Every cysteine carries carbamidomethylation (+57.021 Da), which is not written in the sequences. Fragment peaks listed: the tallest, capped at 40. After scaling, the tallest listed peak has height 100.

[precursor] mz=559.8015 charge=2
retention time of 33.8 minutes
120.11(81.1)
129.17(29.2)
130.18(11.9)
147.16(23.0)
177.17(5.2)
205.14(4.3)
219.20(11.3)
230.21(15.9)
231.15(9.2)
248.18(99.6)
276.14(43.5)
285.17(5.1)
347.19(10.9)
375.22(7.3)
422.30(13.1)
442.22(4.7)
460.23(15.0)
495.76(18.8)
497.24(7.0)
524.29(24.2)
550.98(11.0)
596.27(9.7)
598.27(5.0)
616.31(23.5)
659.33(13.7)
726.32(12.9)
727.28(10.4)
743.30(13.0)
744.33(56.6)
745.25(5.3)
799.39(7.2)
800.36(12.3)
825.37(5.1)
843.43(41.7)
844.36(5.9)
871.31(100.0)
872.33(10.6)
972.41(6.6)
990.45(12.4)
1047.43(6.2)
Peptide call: AGFVQRPDTK, confident
Modified residues: none
Formula: C49H79N15O15
Calculated mass: 1117.5880 Da
Intensity explained: 86%
Bonds covered: 8 of 9
Source protein: Uncharacterized protein (SPN3US_0181, G5DES4)
Residues: 133-142
Taxon: Salmonella phage
Order taken from the database: P7-D8
Fragment annotation: 120.11 imm(F), 129.17 b2 or y1-H2O, 147.16 y1, 230.21 y2-H2O, 248.18 y2, 276.14 b3, 347.19 a4, 375.22 b4, 422.30 y7^2, 442.22 y4-H2O, 460.23 y4, 495.76 y8^2, 524.29 y9^2, 550.98 precursor-H2O^2, 598.27 y5-H2O, 616.31 y5, 659.33 b6, 726.32 y6-H2O, 744.33 y6, 745.25 y6+i, 825.37 y7-H2O, 843.43 y7, 844.36 y7+i, 871.31 b8, 872.33 b8+i, 990.45 y8, 1047.43 y9

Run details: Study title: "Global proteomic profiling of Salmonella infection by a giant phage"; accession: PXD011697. Origin (species): Salmonella phage SPN3US. Sample conditions: material: cells; medium: M9CA medium with glucose. Proteins were cut into peptides with trypsin. Instrument = Orbitrap Fusion Lumos. The fragment scans are low resolution (about ±0.5 m/z).